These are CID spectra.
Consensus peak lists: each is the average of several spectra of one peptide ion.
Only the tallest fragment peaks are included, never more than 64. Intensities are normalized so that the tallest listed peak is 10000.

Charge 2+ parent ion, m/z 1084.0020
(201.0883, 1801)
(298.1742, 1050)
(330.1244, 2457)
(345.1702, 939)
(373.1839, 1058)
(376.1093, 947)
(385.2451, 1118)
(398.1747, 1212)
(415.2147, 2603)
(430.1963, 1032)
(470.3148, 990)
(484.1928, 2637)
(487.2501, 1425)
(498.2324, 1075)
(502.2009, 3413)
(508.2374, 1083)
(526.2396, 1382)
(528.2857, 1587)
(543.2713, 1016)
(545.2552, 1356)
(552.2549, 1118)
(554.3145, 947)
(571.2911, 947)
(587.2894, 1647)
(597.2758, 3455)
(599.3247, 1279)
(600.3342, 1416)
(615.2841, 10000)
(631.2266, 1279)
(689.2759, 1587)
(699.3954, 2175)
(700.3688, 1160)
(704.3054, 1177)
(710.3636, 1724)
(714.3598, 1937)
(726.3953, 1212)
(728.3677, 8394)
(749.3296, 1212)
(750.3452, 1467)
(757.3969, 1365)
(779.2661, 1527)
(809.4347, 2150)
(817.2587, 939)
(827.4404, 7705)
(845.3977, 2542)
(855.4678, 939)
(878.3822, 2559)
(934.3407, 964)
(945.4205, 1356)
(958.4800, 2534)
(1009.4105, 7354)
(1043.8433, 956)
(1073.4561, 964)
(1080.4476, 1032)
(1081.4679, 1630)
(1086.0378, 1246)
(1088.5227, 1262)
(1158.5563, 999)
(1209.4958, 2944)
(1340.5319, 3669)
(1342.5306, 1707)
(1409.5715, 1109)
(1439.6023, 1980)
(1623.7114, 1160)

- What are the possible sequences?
  1. AEEITALVMEAMEDDAMAVK 0.99

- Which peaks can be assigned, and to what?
  201.0883 = b(2), 330.1244 = b(3), 373.1839 = internal AMAV, 376.1093 = internal MED, 385.2451 = internal TALV, 415.2147 = internal EITA, 526.2396 = b(5)-H2O, 587.2894 = a(6), 597.2758 = b(6)-H2O, 615.2841 = b(6), 700.3688 = a(7), 710.3636 = b(7)-H2O, 728.3677 = b(7), 749.3296 = y(7), 809.4347 = b(8)-H2O, 827.4404 = b(8), 878.3822 = y(8), 958.4800 = b(9), 1009.4105 = y(9), 1080.4476 = y(10), 1158.5563 = b(11), 1209.4958 = y(11), 1340.5319 = y(12), 1439.6023 = y(13), 1623.7114 = y(15)

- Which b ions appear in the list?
  b2, b3, b6, b7, b8, b9 and b11.

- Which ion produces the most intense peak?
  The m/z 615.2841 peak is b(6), meaning the first 6 residues (AEEITA), charge 1+.

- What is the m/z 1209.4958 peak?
  For m/z 1209.4958, the assignment is y(11): the last 11 residues (EAMEDDAMAVK), charge 1+.